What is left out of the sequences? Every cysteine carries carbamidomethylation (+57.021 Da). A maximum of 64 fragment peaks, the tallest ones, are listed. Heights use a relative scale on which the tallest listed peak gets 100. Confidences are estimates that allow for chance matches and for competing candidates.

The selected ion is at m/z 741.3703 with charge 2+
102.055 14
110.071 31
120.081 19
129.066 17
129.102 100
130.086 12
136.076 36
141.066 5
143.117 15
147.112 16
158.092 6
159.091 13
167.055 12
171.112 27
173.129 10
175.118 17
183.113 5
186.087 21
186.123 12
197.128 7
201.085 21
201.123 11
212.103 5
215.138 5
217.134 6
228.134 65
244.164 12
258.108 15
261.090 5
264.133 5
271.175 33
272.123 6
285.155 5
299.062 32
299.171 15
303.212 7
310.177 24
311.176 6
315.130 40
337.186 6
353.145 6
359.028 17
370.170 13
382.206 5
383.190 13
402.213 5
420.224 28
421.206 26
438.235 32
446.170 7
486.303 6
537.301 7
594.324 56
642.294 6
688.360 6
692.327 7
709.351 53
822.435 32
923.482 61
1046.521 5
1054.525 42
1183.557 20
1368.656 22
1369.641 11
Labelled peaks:
147.11 → y1 +K
310.18 → y2 +Y
438.24 → y3 +Q
537.30 → y4 +V
594.32 → y5 +G
709.35 → y6 +D
822.44 → y7 +I
923.48 → y8 +T
1054.53 → y9 +M
1183.56 → y10 +E
1368.66 → y13 +GGA
171.11 → b2 +IG
228.13 → b3 +G
299.17 → b4 +A
129.10 → y1-18
130.09 → y1-17
420.22 → y3-18
421.21 → y3-17
692.33 → y6-17
642.29 → b7-18
143.12 → a2
271.18 → a4
129.07 → int. GA
186.09 → int. GGA
197.13 → int. TI-18
201.09 → int. AE
215.14 → int. TI
258.11 → int. GAE
261.09 → int. EM
272.12 → int. DGV
285.16 → int. GVQ
315.13 → int. GGAE
102.06 → imm. E
136.08 → imm. Y
Assignment: IGGAEMTIDGVQYK
Estimated probability: 0.99
Monoisotopic mass: 1480.7232 Da; Precursor mass error: +1.9 ppm; Explained intensity: 74%; Protein: Aldose 1-epimerase (DPMN_086920, A0A9D4KT75); Residues: 84-97; Precursor neutral mass: 1480.726 Da

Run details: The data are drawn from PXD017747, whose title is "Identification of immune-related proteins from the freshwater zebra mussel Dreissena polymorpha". Organism: Dreissena polymorpha. Proteolysis: trypsin. These spectra were measured on Q Exactive HF.